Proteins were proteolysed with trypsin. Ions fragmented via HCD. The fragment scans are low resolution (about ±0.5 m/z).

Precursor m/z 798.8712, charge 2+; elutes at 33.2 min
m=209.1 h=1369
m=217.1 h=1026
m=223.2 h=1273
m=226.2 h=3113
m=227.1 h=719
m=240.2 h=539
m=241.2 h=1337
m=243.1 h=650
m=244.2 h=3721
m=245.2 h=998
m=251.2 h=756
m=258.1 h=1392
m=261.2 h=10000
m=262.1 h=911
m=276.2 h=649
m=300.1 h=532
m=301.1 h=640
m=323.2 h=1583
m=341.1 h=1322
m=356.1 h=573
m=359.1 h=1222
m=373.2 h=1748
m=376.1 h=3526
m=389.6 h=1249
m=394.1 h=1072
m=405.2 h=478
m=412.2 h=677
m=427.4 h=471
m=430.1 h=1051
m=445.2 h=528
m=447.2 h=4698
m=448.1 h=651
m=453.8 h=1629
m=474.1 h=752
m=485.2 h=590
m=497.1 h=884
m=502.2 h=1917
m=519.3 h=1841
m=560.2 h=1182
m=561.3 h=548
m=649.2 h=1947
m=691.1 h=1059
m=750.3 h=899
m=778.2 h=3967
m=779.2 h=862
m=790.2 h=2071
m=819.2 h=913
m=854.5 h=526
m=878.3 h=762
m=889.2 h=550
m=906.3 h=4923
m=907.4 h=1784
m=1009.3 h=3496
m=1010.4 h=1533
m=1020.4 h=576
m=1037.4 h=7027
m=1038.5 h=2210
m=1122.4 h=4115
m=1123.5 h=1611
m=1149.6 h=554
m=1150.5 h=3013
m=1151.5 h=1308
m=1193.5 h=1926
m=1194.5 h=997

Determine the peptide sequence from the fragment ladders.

Precursor neutral mass is 1595.728 Da (m/z 798.8712, charge state 2+).

y ladder, starting at 19.018 for water plus a proton, read from the C-terminus:
y2 261.2: +242.2 = possibly E + L/I, or K/Q + N
y3 376.1: +114.9 = D
y4 447.2: +71.1 = A
y5 560.2: +113.0 = L/I
y7 819.2: +259.0 = possibly C(+57.02) + V, or K/Q + M
Between the last y ion and the whole peptide (MH+): 777.5 = a gap that this step does not resolve

b series, read from the N-terminus, beginning at a proton (1.007):
b2 258.1: +257.1 = possibly A + W, or C(+57.02) + P, or E + K/Q, or R + T
b3 373.2: +115.1 = D
b4 502.2: +129.0 = E
b5 649.2: +147.0 = F
b6 778.2: +129.0 = E
b7 906.3: +128.1 = K/Q
b8 1037.4: +131.1 = M
b9 1150.5: +113.1 = L/I

Sequence with mass gaps: [257.1 Da]DEFE(K/Q)MLAD[242.2 Da]. L is written for L/I.

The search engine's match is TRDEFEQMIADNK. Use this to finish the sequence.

The gap of 257.1 is TR, calculated 257.149.
The gap of 242.2 is NK, calculated 242.138.
Total: 1595.725 Da calculated, 1595.728 Da from the precursor.

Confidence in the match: 99%
Interpreted peaks: {"240.2": "b2-H2O", "241.2": "b2-NH3", "243.1": "y2-H2O", "258.1": "b2", "261.2": "y2", "356.1": "b3-NH3", "359.1": "y3-NH3", "373.2": "b3", "376.1": "y3", "389.6": "b6 2+", "430.1": "y4-NH3", "447.2": "y4", "448.1": "y4 M+1", "453.8": "b7 2+", "474.1": "a4", "485.2": "b4-NH3", "502.2": "b4", "519.3": "b8 2+", "560.2": "y5", "561.3": "y5 M+1", "649.2": "b5", "750.3": "a6", "778.2": "b6", "779.2": "b6 M+1", "819.2": "y7", "878.3": "a7", "889.2": "b7-NH3", "906.3": "b7", "907.4": "b7 M+1", "1020.4": "b8-NH3", "1037.4": "b8", "1038.5": "b8 M+1", "1150.5": "b9", "1151.5": "b9 M+1", "1193.5": "a10"}